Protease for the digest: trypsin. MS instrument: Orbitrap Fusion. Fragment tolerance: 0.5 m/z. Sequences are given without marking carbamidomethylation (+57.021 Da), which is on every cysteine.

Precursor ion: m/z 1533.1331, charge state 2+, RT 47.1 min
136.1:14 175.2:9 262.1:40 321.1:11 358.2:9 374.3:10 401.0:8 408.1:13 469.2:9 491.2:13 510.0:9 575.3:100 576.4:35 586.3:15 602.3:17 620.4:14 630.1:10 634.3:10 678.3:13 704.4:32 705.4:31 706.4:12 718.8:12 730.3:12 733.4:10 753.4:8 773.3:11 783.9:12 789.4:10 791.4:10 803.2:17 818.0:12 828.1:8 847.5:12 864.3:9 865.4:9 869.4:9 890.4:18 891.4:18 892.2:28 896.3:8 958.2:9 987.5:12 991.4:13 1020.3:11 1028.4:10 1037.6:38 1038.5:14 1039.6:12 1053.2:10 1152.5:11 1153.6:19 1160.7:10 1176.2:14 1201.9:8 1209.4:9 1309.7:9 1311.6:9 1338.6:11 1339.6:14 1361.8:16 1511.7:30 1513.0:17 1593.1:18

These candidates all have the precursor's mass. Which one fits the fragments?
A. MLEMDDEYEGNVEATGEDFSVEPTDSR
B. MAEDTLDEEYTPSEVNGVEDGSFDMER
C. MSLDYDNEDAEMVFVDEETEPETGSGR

Answer: A

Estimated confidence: 0.99
Identified fragments: y1+ at 175.2 | y2+ at 262.1 | y5+ at 575.3 | y6+ at 704.4 | y7+ at 803.2 | y8+ at 890.4 | y9+ at 1037.6 | y10+ at 1152.5 | y12+ at 1338.6 | b3+ at 374.3 | b5+ at 620.4 | b7+ at 864.3 | b5-H2O+ at 602.3 | b11-H2O+ at 1309.7 | y19++ or y9-NH3+ at 1020.3 | Imm-Y at 136.1 | y5+ 13C at 576.4 | y9+ 13C at 1038.5